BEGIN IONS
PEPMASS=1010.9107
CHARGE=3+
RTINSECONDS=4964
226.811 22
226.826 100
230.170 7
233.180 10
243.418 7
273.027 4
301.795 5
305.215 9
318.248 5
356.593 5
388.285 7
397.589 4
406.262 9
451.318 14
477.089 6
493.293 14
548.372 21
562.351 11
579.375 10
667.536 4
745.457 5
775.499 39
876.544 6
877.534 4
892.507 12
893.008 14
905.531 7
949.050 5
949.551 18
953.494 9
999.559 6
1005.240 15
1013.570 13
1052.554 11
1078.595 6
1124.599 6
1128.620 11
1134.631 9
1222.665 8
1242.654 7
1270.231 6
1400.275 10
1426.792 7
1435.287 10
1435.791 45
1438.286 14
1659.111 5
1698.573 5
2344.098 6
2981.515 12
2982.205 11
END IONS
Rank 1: [TMTpro]-TSPSFEVAVEK[TMTpro]IEETPVQK[TMTpro], 99%
PTMs: a TMTpro tag on the N-terminus, a TMTpro tag on K11 and a TMTpro tag on K19
Explained intensity: 36%
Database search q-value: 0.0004
Protein's organism: Bdellovibrio bacteriovorus
Precursor neutral mass: 3029.710 Da
Stretches of unproven order: P3-E6, A8-V9, E10-K11, P16-V17
Assignments: 775.499 is y4 | 1005.240 is precursor-NH3+++ | 893.008 is b11++ M+1 | 493.293 is b2 | 451.318 is y1 | 1013.570 is b13++ | 892.507 is b11++ | 562.351 is a3 | 1128.620 is b15++ | 1052.554 is b7 | 579.375 is y2 | 305.215 is intact tag | 1134.631 is y7 | 406.262 is b1 | 953.494 is b6 | 1222.665 is b9 | 876.544 is y5 | 949.050 is b12++

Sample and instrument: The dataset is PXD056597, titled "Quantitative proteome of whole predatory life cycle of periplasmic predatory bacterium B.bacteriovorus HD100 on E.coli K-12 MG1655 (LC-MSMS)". The sample is from Bdellovibrio bacteriovorus HD100. Sample details: strain: HD100 and K-12 MG1655; material: cell pellet; genotype: wild type; medium: Ca/HEPES buffer. Digestion of the proteins employed trypsin. The instrument was Orbitrap Fusion Lumos.